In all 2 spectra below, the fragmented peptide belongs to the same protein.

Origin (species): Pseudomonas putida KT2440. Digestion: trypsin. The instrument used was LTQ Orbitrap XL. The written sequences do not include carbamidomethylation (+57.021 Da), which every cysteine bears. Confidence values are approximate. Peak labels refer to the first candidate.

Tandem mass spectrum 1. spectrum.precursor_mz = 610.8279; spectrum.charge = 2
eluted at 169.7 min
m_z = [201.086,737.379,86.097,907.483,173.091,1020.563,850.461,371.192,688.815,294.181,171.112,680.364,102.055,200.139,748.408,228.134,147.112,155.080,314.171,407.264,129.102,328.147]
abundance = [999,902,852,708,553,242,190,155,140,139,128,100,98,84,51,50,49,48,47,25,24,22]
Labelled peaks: [(147.112, "y1 +K"), (294.181, "y2 +F"), (407.264, "y3 +L"), (680.364, "y6 +ASD"), (737.379, "y7 +G"), (850.461, "y8 +L"), (907.483, "y9 +G"), (1020.563, "y10 +L"), (201.086, "b2 +AE"), (314.171, "b3 +L"), (371.192, "b4 +G"), (129.102, "y1-H2O"), (173.091, "a2"), (171.112, "internal LG"), (228.134, "internal GLG"), (86.097, "imm. L/I"), (102.055, "imm. E")]
Rank 1: AELGLGASDLFK (99%)

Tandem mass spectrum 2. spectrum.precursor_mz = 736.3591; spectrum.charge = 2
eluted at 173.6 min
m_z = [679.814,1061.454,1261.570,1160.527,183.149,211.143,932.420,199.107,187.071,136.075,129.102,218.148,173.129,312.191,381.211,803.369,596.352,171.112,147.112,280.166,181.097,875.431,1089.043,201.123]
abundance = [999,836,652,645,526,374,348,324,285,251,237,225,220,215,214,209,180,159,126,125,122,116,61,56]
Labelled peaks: [(147.112, "y1 +K"), (218.148, "y2 +A"), (381.211, "y3 +Y"), (803.369, "y6 +YMQ"), (932.420, "y7 +E"), (1061.454, "y8 +E"), (1160.527, "y9 +V"), (1261.570, "y10 +T"), (679.814, "y11(2+) +P"), (211.143, "b2 +LP"), (312.191, "b3 +T"), (129.102, "y1-H2O"), (201.123, "y2-NH3"), (183.149, "a2"), (171.112, "internal PT-CO"), (181.097, "internal PT-H2O"), (199.107, "internal PT"), (136.075, "imm. Y")]
Rank 1: LPTVEEYMQYAK (99%)

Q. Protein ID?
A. Aconitate hydratase B (acnB, Q88KF1).

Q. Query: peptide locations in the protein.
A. AELGLGASDLFK (359-370), LPTVEEYMQYAK (823-834).

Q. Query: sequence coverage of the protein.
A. 24 of 869 residues, which is 3%.